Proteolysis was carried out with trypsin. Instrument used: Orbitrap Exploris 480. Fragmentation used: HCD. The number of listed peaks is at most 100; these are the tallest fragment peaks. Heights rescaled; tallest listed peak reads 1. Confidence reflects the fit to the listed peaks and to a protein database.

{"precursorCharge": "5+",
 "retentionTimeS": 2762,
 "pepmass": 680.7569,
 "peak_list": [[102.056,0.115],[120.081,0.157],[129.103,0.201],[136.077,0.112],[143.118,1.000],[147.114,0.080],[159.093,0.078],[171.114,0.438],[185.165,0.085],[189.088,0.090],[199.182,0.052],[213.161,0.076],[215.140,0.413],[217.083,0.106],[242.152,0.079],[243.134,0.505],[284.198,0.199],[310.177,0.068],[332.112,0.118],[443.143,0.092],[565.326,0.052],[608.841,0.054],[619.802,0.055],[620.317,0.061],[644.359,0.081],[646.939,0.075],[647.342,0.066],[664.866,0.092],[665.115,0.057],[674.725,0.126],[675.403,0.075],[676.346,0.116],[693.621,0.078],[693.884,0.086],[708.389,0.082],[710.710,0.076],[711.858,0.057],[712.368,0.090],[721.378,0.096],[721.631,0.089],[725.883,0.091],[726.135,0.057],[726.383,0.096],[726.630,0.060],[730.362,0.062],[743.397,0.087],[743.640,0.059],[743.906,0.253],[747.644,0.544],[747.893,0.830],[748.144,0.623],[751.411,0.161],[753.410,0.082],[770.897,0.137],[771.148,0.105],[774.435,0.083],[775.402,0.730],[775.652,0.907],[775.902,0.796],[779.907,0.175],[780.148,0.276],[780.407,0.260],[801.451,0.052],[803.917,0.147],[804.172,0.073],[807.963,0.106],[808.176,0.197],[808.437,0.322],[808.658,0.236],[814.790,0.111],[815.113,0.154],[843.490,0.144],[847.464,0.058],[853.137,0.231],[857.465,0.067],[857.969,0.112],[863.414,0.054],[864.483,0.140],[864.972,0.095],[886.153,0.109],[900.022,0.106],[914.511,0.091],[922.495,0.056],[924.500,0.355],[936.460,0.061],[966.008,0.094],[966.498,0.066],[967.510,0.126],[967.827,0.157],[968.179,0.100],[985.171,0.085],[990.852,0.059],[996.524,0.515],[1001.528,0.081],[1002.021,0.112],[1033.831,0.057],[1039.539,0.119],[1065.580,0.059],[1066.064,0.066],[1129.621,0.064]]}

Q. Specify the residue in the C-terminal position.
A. K, that is, lysine.

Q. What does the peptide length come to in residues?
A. The peptide has 31 residues.

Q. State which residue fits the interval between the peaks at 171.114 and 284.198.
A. Peak-to-peak difference 113.084; matches leucine or isoleucine (L/I), residue mass 113.084.

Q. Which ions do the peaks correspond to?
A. 147.114 = y1, 310.177 = y2, 751.411 = y6, 864.483 = y7, 1129.621 = y9, 565.326 = y9^2+, 608.841 = y10^2+, 644.359 = y11^2+, 708.389 = y12^2+, 743.906 = y13^2+, 864.972 = y15^2+, 922.495 = y16^2+, 966.008 = y17^2+, 1001.528 = y18^2+, 1065.580 = y19^2+, 710.710 = y19^3+, 753.410 = y20^3+, 814.790 = y22^3+, 853.137 = y23^3+, 886.153 = y24^3+, 924.500 = y25^3+, 967.510 = y26^3+, 996.524 = y27^3+, 1039.539 = y28^3+, 171.114 = b2, 284.198 = b3, 129.103 = y1-H2O, 847.464 = y7-NH3, 726.383 = b14-H2O^2+, 143.118 = a2, 332.112 = int(SED), 102.056 = immonium E, 136.077 = immonium Y

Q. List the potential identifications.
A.
* GLLESEDVDAIKKASDELAQASHKLAEQLYK (probable)

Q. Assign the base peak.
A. The signal at m/z 143.118 is annotated a2: the first 2 residues (GL), charge 1+, minus CO.

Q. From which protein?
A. Chaperone protein DnaK (dnaK, Q72DW8, Nitratidesulfovibrio vulgaris), residues 569 to 599.

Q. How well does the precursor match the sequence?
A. With a calculated m/z of 680.7587, the error comes to -2.6 ppm.